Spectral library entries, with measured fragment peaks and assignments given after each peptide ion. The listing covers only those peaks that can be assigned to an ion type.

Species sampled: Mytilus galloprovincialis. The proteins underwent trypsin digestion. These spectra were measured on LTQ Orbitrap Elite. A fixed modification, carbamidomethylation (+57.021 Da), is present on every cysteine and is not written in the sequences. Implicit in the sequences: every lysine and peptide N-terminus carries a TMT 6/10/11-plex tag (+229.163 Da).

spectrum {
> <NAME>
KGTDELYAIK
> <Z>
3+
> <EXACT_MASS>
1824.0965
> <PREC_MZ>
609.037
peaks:
102.0546: 0.04 "immonium E"
136.0753: 0.27 "immonium Y"
230.1696: 1.00 "whole tag"
359.2538: 0.06 "y1-NH3"
373.2534: 0.02 "b3^2+"
376.2747: 0.64 "y1"
489.3581: 0.38 "y2"
560.3959: 0.35 "y3"
587.4272: 0.04 "b1"
668.8729: 0.04 "b8^2+"
723.4577: 0.25 "y4"
836.5400: 0.03 "y5"
860.5206: 0.89 "b4"
961.5623: 0.31 "a5"
965.5757: 0.05 "y6"
989.5618: 0.92 "b5"
1074.6506: 0.23 "a6"
1102.6433: 0.51 "b6"
1237.7056: 0.03 "a7"
1238.6682: 0.03 "y9"
1265.6941: 0.29 "b7"
}
Est. probability: 99%

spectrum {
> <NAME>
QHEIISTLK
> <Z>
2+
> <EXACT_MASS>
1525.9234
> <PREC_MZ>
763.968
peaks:
110.0710: 0.18 "immonium H"
230.1695: 1.00 "whole tag"
330.2333: 0.36 "a1"
358.2283: 0.57 "b1"
362.1813: 0.08 "int(HEI-H2O)"
376.2748: 0.32 "y1"
380.1918: 0.13 "int(HEI)"
467.2917: 0.17 "a2"
489.3587: 0.17 "y2"
493.2756: 0.07 "int(HEII)"
495.2866: 0.31 "b2"
590.4058: 0.14 "y3"
596.3348: 0.21 "a3"
607.2992: 0.02 "b3-NH3"
624.3292: 0.87 "b3"
659.4268: 0.03 "y4-H2O"
677.4377: 0.41 "y4"
709.4205: 0.09 "a4"
737.4128: 0.45 "b4"
790.5223: 0.32 "y5"
822.5024: 0.05 "a5"
850.4965: 0.18 "b5"
903.6057: 0.21 "y6"
919.5112: 0.04 "b6-H2O"
937.5331: 0.05 "b6"
1020.5700: 0.05 "b7-H2O"
1032.6471: 0.17 "y7"
1151.6699: 0.03 "b8"
1169.7051: 0.12 "y8"
1526.9271: 0.19 "prec"
}
Est. probability: 99%

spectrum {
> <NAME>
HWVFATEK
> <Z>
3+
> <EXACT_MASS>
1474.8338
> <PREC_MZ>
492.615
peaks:
110.0704: 0.04 "immonium H"
120.0798: 0.33 "immonium F"
159.0906: 0.61 "immonium W"
173.0910: 0.02 "int(AT)"
191.1168: 0.03 "int(FA-CO)"
219.1114: 0.02 "int(FA)"
230.1684: 0.83 "whole tag"
339.2318: 0.15 "a1"
367.2267: 1.00 "b1"
376.2728: 0.26 "y1"
487.3038: 0.03 "y2-H2O"
505.3149: 0.21 "y2"
525.3090: 0.18 "a2"
553.3044: 0.54 "b2"
606.3617: 0.23 "y3"
624.3765: 0.16 "a3"
652.3727: 0.18 "b3"
659.3859: 0.03 "y4-H2O"
677.3979: 0.16 "y4"
799.4362: 0.02 "b4"
806.4517: 0.02 "y5-H2O"
824.4666: 0.08 "y5"
}
Est. probability: 99%

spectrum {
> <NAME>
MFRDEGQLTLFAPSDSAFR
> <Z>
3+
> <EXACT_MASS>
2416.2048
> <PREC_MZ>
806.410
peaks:
112.0870: 0.07 "immonium R-NH3"
120.0809: 0.79 "immonium F"
175.1188: 0.61 "y1"
230.1700: 0.52 "whole tag"
282.1080: 0.09 "int(PSD-H2O)"
300.1187: 0.20 "int(PSD)"
305.1614: 0.29 "y2-NH3"
322.1878: 0.09 "y2"
361.2113: 0.10 "b1"
387.1520: 0.15 "int(PSDS)"
458.1884: 0.16 "int(PSDSA)"
480.2567: 0.96 "y4"
483.2384: 0.10 "b6^2+"
508.2789: 0.12 "b2"
547.2684: 0.20 "b7^2+"
578.2579: 0.07 "y5-NH3"
595.2858: 0.10 "y5"
603.8113: 0.13 "b8^2+"
605.2571: 0.08 "int(PSDSAF)"
645.3281: 0.21 "b9-H2O^2+"
647.3541: 0.09 "b3-NH3"
664.3829: 0.12 "b3"
682.3167: 0.30 "y6"
762.3895: 0.24 "b4-NH3"
779.3665: 1.00 "y7"
833.3762: 0.09 "y8-NH3"
850.4060: 0.51 "y8"
891.4177: 0.13 "b5-NH3"
948.4406: 0.18 "b6-NH3"
965.4687: 0.21 "b6"
997.4716: 0.57 "y9"
1076.5049: 0.30 "b7-NH3"
1093.5297: 0.18 "b7"
1110.5529: 0.19 "y10"
1211.6003: 0.29 "y11"
1290.6381: 0.12 "b9-NH3"
1307.6533: 0.50 "b9"
}
Est. probability: 99%

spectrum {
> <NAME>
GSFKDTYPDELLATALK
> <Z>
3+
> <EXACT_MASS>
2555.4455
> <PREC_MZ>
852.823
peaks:
120.0808: 0.05 "immonium F"
136.0756: 0.11 "immonium Y"
230.1703: 0.96 "whole tag"
259.1971: 0.04 "a1"
287.1919: 0.05 "b1"
342.1298: 0.28 "int(PDE)"
346.2284: 0.03 "a2"
374.2238: 0.05 "b2"
376.2759: 0.63 "y1"
455.2125: 0.17 "int(PDEL)"
489.3603: 0.37 "y2"
493.2978: 0.07 "a3"
521.2933: 0.07 "b3"
560.3966: 0.38 "y3"
568.2975: 0.05 "int(PDELL)"
620.3379: 0.03 "b7-H2O^2+"
661.4451: 0.55 "y4"
732.4823: 0.66 "y5"
845.5654: 0.30 "y6"
878.5464: 0.08 "b4"
912.9882: 0.05 "b12^2+"
939.5070: 0.04 "b13-H2O^2+"
958.6521: 0.05 "y7"
993.5787: 0.81 "b5"
1066.6233: 0.09 "a6"
1087.6833: 0.05 "y8"
1094.6194: 0.37 "b6"
1229.6927: 0.69 "a7"
1257.6846: 0.55 "b7"
1282.7355: 0.03 "y10-NH3"
1299.7664: 0.22 "y10"
1469.7524: 1.00 "b9"
1570.8232: 0.19 "a10"
1598.8113: 0.90 "b10"
1683.9005: 0.10 "a11"
1711.8921: 0.32 "b11"
}
Est. probability: 99%